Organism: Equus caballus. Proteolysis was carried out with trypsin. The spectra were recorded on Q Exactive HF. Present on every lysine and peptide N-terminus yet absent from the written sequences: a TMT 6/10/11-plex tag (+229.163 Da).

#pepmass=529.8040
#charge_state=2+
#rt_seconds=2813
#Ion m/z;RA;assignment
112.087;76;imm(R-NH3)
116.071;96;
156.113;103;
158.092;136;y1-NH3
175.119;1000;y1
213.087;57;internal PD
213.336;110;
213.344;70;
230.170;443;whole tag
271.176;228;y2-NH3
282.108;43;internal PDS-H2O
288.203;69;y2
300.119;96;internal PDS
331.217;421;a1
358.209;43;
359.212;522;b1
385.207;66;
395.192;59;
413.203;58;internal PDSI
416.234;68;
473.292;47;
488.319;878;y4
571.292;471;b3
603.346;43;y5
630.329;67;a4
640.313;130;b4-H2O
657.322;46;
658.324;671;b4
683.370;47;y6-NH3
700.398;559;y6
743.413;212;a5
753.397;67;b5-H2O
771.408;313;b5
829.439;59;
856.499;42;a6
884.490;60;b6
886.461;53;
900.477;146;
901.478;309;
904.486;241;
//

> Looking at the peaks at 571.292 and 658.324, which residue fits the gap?
The spacing comes out at 87.032. That corresponds to serine (S), residue mass 87.032.

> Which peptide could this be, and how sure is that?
{"EPDSILR": "99%"}